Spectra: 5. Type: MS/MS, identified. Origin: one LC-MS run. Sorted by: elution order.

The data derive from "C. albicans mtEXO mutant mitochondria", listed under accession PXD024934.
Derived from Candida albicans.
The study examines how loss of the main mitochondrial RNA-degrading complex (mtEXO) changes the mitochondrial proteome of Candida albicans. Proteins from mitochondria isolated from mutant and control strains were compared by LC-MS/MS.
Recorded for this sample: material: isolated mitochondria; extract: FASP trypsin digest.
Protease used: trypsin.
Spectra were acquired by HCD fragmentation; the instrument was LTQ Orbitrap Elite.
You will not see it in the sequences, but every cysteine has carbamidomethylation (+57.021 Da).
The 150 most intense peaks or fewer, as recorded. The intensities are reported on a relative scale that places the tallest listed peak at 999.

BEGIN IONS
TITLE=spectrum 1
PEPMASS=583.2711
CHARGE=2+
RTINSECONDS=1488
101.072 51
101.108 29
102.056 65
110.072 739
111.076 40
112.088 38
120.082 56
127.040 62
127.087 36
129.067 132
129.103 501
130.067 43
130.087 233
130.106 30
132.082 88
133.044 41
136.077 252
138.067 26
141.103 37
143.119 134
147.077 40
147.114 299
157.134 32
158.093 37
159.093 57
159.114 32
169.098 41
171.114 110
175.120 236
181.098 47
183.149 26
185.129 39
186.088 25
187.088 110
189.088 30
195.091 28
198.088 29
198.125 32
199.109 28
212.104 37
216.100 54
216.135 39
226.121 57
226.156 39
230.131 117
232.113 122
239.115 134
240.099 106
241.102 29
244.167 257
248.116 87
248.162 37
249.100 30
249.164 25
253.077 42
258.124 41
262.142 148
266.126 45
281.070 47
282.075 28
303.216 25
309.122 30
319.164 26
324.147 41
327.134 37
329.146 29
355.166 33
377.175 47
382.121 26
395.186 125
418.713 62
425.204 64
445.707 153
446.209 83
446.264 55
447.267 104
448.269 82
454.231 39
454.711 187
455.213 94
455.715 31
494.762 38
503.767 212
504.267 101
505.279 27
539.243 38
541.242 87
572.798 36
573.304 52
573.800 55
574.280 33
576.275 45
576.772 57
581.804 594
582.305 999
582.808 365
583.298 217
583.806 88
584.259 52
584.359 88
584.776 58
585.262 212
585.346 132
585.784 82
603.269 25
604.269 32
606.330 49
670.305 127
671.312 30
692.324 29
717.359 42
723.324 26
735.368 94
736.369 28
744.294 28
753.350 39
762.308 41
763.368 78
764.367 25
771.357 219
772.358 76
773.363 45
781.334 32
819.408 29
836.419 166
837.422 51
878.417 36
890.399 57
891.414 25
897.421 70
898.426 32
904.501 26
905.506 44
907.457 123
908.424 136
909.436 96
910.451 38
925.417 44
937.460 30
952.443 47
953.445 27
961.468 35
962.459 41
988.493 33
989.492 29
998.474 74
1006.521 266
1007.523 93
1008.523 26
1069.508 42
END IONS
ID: AWHTSGTYDK
Estimated confidence: firm, 99%
Other possibilities: none
Monoisotopic mass: 1164.5200 Da | Precursor neutral mass: 1164.528 Da
Peaks accounted for: 101.108 K immonium, 110.072 H immonium, 111.076 H immonium isotope, 129.103 y_1-H2O, 130.087 y_1-NH3, 130.106 y_1-H2O isotope, 136.077 Y immonium, 147.114 y_1, 159.093 W immonium, 230.131 a_2, 258.124 b_2, 262.142 y_2, 377.175 b_3-H2O, 395.186 b_3, 425.204 y_3, 445.707 y_8-H2O++, 446.209 y_8-H2O++ isotope, 454.711 y_8++, 455.213 y_8++ isotope, 455.715 y_8++ 2nd isotope, 539.243 y_9-NH3++, 670.305 y_6, 671.312 y_6 isotope, 723.324 b_7-H2O, 753.350 y_7-H2O, 771.357 y_7, 772.358 y_7 isotope, 773.363 y_7 2nd isotope, 890.399 y_8-H2O, 908.424 y_8

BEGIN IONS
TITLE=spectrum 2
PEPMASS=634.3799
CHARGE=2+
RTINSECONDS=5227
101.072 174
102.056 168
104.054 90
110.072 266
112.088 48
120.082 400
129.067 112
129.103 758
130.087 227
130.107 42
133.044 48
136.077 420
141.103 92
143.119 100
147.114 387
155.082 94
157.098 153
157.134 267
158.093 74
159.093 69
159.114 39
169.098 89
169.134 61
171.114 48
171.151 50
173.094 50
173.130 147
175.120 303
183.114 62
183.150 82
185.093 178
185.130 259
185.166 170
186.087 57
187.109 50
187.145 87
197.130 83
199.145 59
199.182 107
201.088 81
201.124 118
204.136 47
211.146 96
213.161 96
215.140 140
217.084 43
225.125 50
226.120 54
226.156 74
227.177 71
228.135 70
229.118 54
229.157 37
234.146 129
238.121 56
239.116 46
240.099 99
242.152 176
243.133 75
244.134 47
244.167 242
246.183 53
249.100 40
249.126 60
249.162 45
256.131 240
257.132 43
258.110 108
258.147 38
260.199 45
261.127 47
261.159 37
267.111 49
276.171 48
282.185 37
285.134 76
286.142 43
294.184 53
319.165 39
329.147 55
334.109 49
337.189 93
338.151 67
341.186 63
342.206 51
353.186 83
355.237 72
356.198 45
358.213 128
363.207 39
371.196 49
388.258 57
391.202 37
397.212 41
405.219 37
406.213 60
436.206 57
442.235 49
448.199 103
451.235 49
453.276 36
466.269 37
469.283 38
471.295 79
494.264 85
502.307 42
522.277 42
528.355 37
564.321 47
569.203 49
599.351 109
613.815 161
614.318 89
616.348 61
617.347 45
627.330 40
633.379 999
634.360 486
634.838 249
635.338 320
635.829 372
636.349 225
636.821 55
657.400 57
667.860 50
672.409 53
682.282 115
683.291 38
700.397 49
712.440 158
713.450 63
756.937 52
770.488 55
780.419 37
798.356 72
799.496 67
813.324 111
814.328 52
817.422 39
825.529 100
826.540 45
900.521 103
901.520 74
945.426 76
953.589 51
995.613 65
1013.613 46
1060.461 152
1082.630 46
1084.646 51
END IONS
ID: LAEQLLQLNPK at M+1
Estimated confidence: firm, 99%
Other possibilities: none
Monoisotopic mass: 1265.7343 Da | Precursor neutral mass: 1266.745 Da (M+1 peak)
Peaks accounted for: 101.072 Q immonium, 102.056 E immonium, 129.103 y_1-H2O, 130.087 y_1-NH3, 130.107 y_1-H2O isotope, 147.114 y_1, 157.134 a_2, 185.130 b_2, 226.156 y_2-H2O, 244.167 y_2, 341.186 y_3-NH3, 358.213 y_3, 442.235 b_4, 471.295 y_4, 599.351 y_5, 712.440 y_6, 825.529 y_7, 953.589 y_8, 1082.630 y_9

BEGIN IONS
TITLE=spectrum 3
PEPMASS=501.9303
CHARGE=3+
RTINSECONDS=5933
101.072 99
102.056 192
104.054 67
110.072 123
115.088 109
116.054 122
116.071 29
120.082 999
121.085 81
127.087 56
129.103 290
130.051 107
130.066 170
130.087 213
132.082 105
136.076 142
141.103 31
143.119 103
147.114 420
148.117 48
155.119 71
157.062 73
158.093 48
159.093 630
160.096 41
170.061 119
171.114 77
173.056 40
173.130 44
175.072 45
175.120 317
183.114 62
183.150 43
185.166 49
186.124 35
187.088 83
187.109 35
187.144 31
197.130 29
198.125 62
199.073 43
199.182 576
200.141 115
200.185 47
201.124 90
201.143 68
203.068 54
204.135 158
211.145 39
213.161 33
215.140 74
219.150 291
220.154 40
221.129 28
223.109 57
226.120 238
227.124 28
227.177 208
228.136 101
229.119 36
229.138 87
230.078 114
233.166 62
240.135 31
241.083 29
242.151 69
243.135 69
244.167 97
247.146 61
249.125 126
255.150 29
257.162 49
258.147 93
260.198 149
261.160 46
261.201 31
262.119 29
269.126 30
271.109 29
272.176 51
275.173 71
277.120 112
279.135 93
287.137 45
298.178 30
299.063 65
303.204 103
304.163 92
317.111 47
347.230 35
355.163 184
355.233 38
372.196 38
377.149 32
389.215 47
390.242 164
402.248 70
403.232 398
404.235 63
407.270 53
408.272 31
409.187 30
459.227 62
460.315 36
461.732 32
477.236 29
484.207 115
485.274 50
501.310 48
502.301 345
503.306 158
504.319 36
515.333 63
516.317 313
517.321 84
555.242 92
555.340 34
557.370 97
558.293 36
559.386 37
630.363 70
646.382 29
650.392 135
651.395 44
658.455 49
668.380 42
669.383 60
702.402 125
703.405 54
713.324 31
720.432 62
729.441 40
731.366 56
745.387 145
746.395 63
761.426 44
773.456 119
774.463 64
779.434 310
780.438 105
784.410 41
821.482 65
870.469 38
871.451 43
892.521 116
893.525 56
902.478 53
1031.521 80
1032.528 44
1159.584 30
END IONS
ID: FVPQEEAWIVER at M+1
Estimated confidence: firm, 99%
Other possibilities: none
Monoisotopic mass: 1501.7565 Da | Precursor neutral mass: 1502.769 Da (M+1 peak)
Peaks accounted for: 101.072 Q immonium, 102.056 E immonium, 120.082 F immonium, 121.085 F immonium isotope, 158.093 y_1-NH3, 159.093 W immonium, 160.096 W immonium isotope, 175.120 y_1, 219.150 a_2, 220.154 a_2 isotope, 247.146 b_2, 287.137 y_2-NH3, 304.163 y_2, 355.163 int PQE, 403.232 y_3, 404.235 y_3 isotope, 484.207 int PQEE, 516.317 y_4, 517.321 y_4 isotope, 555.242 int PQEEA, 702.402 y_5, 703.405 y_5 isotope, 713.324 b_6-NH3, 902.478 y_7, 1031.521 y_8, 1032.528 y_8 isotope, 1159.584 y_9

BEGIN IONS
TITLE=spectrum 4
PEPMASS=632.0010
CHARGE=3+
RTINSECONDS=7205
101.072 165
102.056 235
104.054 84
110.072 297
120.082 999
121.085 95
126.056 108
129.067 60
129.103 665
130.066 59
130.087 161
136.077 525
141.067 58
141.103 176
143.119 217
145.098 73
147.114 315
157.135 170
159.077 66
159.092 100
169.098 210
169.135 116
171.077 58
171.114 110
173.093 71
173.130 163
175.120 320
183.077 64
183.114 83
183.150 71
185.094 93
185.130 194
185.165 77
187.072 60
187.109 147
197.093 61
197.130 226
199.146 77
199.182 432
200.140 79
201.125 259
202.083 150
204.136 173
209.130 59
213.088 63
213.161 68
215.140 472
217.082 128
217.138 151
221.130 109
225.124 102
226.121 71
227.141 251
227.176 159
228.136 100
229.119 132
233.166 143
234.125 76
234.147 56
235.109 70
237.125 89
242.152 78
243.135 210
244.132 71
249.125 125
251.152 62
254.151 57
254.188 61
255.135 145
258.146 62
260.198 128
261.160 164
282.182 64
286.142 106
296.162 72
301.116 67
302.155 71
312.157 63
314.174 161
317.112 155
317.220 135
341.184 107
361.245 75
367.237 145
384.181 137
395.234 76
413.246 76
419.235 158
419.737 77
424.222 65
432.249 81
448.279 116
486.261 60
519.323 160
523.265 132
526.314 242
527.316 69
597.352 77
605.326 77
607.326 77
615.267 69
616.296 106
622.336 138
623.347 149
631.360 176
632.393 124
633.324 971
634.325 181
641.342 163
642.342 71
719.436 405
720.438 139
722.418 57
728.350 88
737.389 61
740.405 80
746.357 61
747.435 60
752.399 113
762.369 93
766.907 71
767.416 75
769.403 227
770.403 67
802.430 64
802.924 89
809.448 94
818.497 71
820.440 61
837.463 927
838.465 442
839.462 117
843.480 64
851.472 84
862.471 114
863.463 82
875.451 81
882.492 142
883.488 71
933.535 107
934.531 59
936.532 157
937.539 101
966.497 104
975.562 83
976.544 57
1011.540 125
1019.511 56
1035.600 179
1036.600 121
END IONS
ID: ELAVFTN[+0.9840]GQDVSLASTLK
Estimated confidence: good, 85%
Other possibilities: anything else (speculative, 15%)
Monoisotopic mass: 1892.9731 Da | Precursor neutral mass: 1892.981 Da
Peaks accounted for: 101.072 Q immonium, 102.056 a_1, 120.082 F immonium, 121.085 F immonium isotope, 129.103 y_1-H2O, 130.087 y_1-NH3, 147.114 y_1, 215.140 a_2, 225.124 b_2-H2O, 243.135 b_2, 260.198 y_2, 296.162 b_3-H2O, 301.116 int N[+0.9840]GQ, 314.174 b_3, 361.245 y_3, 395.234 b_4-H2O, 413.246 b_4, 419.235 int AVFT, 448.279 y_4, 519.323 y_5, 719.436 y_7, 720.438 y_7 isotope, 818.497 y_8, 933.535 y_9, 934.531 y_9 isotope

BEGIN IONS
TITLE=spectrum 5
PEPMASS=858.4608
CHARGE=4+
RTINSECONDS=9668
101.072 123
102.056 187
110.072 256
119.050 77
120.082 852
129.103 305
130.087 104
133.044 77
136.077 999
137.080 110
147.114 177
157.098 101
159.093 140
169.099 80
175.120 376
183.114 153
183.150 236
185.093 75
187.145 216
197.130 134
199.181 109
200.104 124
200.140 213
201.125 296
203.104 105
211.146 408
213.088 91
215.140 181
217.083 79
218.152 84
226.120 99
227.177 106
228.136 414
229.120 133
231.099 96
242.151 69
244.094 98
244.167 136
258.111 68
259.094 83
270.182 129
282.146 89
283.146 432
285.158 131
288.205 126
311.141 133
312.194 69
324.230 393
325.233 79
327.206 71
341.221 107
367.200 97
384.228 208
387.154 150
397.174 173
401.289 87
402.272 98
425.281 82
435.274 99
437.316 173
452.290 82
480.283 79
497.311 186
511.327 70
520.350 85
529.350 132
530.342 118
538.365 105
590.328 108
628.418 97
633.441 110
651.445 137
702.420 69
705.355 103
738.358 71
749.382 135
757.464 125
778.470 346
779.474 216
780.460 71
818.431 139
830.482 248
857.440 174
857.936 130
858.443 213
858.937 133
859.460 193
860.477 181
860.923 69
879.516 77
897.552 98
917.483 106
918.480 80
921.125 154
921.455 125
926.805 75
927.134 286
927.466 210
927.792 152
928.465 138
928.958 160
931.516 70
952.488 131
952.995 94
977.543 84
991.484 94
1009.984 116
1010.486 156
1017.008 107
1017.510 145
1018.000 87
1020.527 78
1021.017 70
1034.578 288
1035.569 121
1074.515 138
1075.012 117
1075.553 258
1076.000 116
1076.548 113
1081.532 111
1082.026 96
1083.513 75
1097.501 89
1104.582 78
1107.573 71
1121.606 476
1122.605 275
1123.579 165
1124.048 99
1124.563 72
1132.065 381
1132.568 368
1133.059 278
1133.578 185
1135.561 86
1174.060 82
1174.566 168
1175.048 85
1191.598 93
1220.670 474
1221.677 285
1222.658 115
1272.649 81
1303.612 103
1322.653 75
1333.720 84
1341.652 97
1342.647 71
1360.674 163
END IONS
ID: LTPLLLPPSDLTEEEVLAHGLDGTCEVQLLR at M+2
Estimated confidence: firm, 99%
Other possibilities: none
Monoisotopic mass: 3427.7909 Da | Precursor neutral mass: 3429.814 Da (M+2 peak)
Peaks accounted for: 101.072 Q immonium, 102.056 E immonium, 110.072 H immonium, 133.044 C(cam) immonium, 175.120 y_1, 187.145 a_2, 197.130 b_2-H2O, 215.140 b_2, 288.205 y_2, 312.194 b_3, 401.289 y_3, 425.281 b_4, 520.350 b_5-H2O, 529.350 y_4, 538.365 b_5, 628.418 y_5, 633.441 b_6-H2O, 651.445 b_6, 749.382 y_13++, 757.464 y_6, 917.483 y_7, 918.480 y_7 isotope, 926.805 y_25+++, 927.134 y_25+++ isotope, 927.466 y_25+++ 2nd isotope, 1075.553 y_9, 1076.548 y_9 isotope, 1191.598 y_21++, 1360.674 y_12